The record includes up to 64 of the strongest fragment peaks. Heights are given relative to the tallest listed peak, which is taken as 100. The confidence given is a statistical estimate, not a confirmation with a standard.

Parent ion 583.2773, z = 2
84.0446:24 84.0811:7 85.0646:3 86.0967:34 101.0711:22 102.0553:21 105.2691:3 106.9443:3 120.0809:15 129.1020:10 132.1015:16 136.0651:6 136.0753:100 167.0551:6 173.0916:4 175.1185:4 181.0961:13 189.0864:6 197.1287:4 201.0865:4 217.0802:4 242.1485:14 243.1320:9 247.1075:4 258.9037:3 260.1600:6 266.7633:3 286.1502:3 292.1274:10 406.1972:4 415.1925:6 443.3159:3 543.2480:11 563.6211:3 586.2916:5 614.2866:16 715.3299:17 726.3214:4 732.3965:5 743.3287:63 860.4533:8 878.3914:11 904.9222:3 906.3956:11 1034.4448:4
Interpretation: REEQAEYQL - secure
Chemical formula: C49H76N14O19 | Intensity explained: 76% | Bonds covered: 7 of 8 | Taxon: Homo sapiens
Fragment ions: y1 at 132.1015, y2 at 260.1600, b2 at 286.1502, b3 at 415.1925, b4 at 543.2480, b5 at 614.2866, b6 at 743.3287, b7 at 906.3956, b8 at 1034.4448, y2-H2O at 242.1485, y2-NH3 at 243.1320, y3-NH3 at 406.1972, a5 at 586.2916, a6 at 715.3299, AE-CO internal at 173.0916, AE internal at 201.0865, YQ internal at 292.1274, imm(E-H2O) at 84.0446, imm(L/I) at 86.0967, imm(Q) at 101.0711, imm(E) at 102.0553, imm(Y) at 136.0753

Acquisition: The sample is from Homo sapiens. The sample: material: kidney tumour tissue; clinical group: renal cell carcinoma; extract: HLA class I immunopeptides (W6/32 immunoprecipitation); fraction: 1. Take into account that no protease digestion was applied to these peptides. Recorded on Q Exactive HF.